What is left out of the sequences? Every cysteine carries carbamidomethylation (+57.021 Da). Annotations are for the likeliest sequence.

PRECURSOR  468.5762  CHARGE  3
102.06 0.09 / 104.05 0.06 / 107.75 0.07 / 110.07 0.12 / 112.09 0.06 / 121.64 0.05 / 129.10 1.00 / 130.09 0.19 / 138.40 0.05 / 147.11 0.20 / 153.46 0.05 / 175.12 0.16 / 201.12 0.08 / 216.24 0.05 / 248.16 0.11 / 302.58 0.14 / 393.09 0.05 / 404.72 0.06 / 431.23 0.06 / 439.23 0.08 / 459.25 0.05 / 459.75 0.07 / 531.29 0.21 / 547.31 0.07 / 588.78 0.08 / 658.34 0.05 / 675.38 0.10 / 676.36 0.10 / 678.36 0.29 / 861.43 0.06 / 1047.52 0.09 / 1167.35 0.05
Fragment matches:
147.11: y1
675.38: y6
861.43: y8
431.23: y8^2+
1047.52: y10
588.78: y11^2+
129.10: y1-H2O
130.09: y1-NH3
102.06: E immonium
112.09: R-NH3 immonium
Ranked matches: {"KVEADGEGDRTVK": "high, 90%"}
Mass error: +1.1 ppm | Explained intensity: 49% | Backbone bonds with an ion: 5 of 12 | Protein match: Histidine kinase/HSP90-like ATPase domain-containing protein (ASPBRDRAFT_131464, A0A1L9UCE4) | Position in protein: 622-634 | Neutral mass: 1402.707 Da | Order not shown by the fragments: K1-V2, A4-D5, G6-E7, G8-V12

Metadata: Organism of origin: Aspergillus brasiliensis CBS 101740. Conditions of this sample: strain: CBS 101740; material: conidia; treatment: untreated control; dose: 0 J/cm2. Enzymatic digestion was performed using trypsin. Instrument for these spectra: Q Exactive HF.